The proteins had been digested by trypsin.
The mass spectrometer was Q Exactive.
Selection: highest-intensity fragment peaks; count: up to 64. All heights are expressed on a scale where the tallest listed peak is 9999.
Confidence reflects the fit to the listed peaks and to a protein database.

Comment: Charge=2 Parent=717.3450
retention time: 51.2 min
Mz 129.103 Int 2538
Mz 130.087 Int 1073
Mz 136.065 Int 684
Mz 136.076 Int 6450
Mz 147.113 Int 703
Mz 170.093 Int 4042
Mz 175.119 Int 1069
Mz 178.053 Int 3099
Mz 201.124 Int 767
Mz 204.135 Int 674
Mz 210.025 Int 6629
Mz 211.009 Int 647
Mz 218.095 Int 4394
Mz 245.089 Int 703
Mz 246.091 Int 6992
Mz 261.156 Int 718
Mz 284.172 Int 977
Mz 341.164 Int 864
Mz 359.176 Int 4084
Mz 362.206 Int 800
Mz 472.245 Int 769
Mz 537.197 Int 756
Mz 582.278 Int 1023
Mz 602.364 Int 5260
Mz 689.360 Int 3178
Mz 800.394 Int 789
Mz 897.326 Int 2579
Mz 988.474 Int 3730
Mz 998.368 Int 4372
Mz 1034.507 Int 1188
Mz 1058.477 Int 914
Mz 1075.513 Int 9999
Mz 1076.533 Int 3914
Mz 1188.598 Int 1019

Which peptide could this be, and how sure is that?
1) NMISGNQGGGGVTGGK (0.99)

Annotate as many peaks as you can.
y13+ = 1075.513, b2+ = 246.091, a2+ = 218.095, b3+ = 359.176, y12+ = 988.474, y9+ = 689.360, y1-H2O+ = 129.103, y1-NH3+ = 130.087, y14+ = 1188.598, b3-H2O+ = 341.164, y4+ = 362.206, y10-NH3+ = 800.394, int IS = 201.124, y3+ = 261.156, y1+ = 147.113, y2+ = 204.135

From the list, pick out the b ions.
b2 and b3.